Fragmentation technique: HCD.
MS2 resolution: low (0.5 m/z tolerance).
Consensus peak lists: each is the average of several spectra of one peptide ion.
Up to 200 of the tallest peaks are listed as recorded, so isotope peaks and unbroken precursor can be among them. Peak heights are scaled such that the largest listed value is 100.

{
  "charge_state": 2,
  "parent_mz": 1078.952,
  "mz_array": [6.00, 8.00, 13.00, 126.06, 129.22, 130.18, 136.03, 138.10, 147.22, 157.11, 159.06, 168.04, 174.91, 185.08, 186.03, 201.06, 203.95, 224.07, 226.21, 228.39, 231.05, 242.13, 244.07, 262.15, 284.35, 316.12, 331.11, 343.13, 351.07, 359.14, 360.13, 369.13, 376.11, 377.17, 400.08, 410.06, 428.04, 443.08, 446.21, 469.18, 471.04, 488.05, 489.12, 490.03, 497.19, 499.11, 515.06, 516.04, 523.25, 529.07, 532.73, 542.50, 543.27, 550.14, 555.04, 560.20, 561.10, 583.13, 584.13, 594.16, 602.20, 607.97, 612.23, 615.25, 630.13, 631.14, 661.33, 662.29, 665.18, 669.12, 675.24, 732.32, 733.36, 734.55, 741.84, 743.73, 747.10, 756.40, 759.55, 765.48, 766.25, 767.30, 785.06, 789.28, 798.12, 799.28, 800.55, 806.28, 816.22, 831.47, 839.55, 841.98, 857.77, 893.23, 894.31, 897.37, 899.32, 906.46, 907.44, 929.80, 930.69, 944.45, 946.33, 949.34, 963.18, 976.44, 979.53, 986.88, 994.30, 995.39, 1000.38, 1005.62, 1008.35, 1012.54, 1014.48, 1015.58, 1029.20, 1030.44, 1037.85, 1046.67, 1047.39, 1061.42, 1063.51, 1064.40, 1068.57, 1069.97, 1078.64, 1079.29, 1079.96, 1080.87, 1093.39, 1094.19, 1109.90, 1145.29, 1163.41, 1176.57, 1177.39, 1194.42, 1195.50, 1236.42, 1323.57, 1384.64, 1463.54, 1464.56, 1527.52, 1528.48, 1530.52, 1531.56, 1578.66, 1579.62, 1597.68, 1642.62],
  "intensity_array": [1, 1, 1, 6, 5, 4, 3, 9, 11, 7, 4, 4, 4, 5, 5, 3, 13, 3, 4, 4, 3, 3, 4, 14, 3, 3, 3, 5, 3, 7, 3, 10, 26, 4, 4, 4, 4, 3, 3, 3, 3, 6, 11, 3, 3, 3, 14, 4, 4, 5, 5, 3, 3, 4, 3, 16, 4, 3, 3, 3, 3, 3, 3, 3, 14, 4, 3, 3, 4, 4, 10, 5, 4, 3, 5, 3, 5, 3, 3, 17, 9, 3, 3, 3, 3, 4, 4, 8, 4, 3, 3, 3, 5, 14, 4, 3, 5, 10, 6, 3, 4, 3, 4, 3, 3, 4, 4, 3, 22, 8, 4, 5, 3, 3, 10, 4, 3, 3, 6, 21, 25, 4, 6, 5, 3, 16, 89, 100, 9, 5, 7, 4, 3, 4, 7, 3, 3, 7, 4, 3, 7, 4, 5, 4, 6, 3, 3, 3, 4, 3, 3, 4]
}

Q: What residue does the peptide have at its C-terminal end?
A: Lysine, written K.

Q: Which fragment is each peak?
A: y1 (147.22) | a2 (157.11) | b2 (185.08) | b3-H2O (224.07) | b3 (242.13) | y2-H2O (244.07) | y2 (262.15) | b4 (343.13) | y3 (376.11) | y3 M+1 (377.17) | b5 (400.08) | y4 (489.12) | y4 M+1 (490.03) | b6-H2O (497.19) | b6 (515.06) | b6 M+1 (516.04) | y5 (560.20) | y5 M+1 (561.10) | a7 (602.20) | b7-H2O (612.23) | b7 (630.13) | b7 M+1 (631.14) | y12^2 (662.29) | b8-H2O (669.12) | y6 (675.24) | y7-NH3 (789.28) | y7 (806.28) | b9-H2O (816.22) | y8 (893.23) | y8 M+1 (894.31) | b10 (963.18) | y19^2 (986.88) | y9 (994.30) | y9 M+1 (995.39) | precursor-H2O^2 (1069.97) | y10 (1093.39) | y10 M+1 (1094.19) | b12-H2O (1145.29) | b12 (1163.41) | y11 (1194.42) | y11 M+1 (1195.50) | y12 (1323.57) | y14 (1527.52) | y14 M+1 (1528.48) | b16 (1597.68) | y15 (1642.62)

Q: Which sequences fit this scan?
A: PSGTGDDGM(+15.99)ETVTSMDAINDK (confidence 99%)